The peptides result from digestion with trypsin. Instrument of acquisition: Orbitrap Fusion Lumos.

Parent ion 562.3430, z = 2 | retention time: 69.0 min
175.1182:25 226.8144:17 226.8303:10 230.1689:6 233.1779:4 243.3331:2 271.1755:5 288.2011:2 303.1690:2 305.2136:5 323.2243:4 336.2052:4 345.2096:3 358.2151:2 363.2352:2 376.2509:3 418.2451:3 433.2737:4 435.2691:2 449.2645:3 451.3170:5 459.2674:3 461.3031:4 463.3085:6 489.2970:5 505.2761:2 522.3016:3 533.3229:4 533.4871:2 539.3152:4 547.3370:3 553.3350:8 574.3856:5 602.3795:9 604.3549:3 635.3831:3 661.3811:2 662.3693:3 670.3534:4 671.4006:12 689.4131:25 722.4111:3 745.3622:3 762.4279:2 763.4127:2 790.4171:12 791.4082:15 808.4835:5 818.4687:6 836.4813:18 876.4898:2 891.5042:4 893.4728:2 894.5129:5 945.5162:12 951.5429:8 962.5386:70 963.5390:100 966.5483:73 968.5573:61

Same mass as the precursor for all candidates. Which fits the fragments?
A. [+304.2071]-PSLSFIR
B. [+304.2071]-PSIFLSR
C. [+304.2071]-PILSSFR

[+304.2071]-PSLSFIR, option A.

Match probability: 99%
Matched peaks: 175.12 = y1, 271.18 = y2-NH3, 288.20 = y2, 305.21 = cleaved tag, 418.25 = y3-NH3, 435.27 = y3, 461.30 = a2, 489.30 = b2, 505.28 = y4-NH3, 522.30 = y4, 553.34 = precursor-H2O^2+, 574.39 = a3, 602.38 = b3, 635.38 = y5, 671.40 = b4-H2O, 689.41 = b4, 722.41 = y6, 808.48 = a5, 818.47 = b5-H2O, 836.48 = b5